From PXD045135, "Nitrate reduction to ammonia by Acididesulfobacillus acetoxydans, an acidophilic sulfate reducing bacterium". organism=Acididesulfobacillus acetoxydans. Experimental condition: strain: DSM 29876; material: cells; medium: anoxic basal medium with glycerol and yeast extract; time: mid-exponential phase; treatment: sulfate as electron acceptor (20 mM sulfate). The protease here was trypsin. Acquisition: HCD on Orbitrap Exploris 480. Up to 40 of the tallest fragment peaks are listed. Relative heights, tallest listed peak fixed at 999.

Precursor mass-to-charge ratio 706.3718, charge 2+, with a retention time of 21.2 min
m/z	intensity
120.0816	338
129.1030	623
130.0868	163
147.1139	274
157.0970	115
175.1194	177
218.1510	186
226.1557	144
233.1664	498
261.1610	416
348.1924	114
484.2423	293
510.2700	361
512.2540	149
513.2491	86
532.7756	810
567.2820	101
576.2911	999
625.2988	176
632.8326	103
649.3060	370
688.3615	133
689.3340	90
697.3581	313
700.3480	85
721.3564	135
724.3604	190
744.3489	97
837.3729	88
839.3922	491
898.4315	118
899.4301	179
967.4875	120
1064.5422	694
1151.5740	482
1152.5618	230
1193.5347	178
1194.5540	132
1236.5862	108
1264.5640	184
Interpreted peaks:
ion	m/z
y1+ +R	175.1194
y4+ +TYA	510.2700
y5+ +D	625.2988
y6+ +V	724.3604
y7+ +D	839.3922
y8+ +K	967.4875
y8++	484.2423
y9+ +P	1064.5422
y9++	532.7756
y10+ +S	1151.5740
y10++	576.2911
y11++ +L	632.8326
b2+ +FL	261.1610
b3+ +S	348.1924
y10-H2O++	567.2820
a2+	233.1664
prec-H2O++	697.3581
int. PK	226.1557
F immonium	120.0816
ID: FLSPKDVDTYAR (very strong, 99%)
Elemental formula: C64H98N16O20
Matched intensity: 65%
Observed mass: 1410.729 Da
Stretches of unproven order: T9-A11